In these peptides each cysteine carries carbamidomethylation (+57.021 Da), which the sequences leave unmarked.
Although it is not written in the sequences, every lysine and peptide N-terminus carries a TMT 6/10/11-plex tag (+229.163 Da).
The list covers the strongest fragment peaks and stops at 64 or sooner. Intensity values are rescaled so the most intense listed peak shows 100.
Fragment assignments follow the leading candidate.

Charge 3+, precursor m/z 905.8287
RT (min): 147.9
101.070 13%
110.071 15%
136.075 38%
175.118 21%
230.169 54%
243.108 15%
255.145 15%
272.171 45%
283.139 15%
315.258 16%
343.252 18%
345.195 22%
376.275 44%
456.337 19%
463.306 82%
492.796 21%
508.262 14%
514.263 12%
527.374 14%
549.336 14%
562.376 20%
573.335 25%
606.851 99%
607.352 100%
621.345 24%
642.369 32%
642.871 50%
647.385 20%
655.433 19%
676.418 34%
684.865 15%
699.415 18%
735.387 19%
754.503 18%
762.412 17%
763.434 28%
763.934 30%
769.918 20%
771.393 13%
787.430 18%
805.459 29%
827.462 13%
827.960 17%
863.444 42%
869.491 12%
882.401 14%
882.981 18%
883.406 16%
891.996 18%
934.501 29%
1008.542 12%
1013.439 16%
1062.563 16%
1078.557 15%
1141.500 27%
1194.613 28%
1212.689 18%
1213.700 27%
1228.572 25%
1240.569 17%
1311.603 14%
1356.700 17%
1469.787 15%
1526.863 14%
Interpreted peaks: 376.275 (y1), 463.306 (y2), 562.376 (y3), 676.418 (y4), 805.459 (y5), 934.501 (y6), 1062.563 (y7), 492.796 (b7^2+), 549.336 (b8^2+), 1212.689 (b9), 606.851 (b9^2+), 642.369 (b10^2+), 763.434 (b12^2+), 827.462 (b13^2+), 882.981 (b14-NH3^2+), 101.070 (imm(Q)), 230.169 (intact tag), 607.352 (b9^2+ M+1), 642.871 (b10^2+ M+1), 763.934 (b12^2+ M+1), 827.960 (b13^2+ M+1)
First choice: RTPMGIVLDALEQQEENVSK
Match confidence: almost certain, 99%
PTMs: only the fixed ones; Elemental formula: C111[13C]8H201N29[15N]2O38S; Explained intensity: 48%; Bonds covered: 12 of 19; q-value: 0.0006; Source protein: PRA1 family protein (ARL6IP5, A0ABI7W5B2); Protein positions: 159-178; Neutral mass: 2714.464 Da; Order taken from the database: R1-V7, L11-E12

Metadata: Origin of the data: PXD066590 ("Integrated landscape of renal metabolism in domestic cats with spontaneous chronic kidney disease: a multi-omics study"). Organism: Felis catus. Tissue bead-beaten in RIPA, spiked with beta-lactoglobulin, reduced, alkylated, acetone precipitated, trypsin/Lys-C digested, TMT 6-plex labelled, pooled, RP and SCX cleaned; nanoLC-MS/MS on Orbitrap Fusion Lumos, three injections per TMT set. Recorded for this sample: material: kidney cortex. Digestion: trypsin. Data were collected on Orbitrap Fusion Lumos.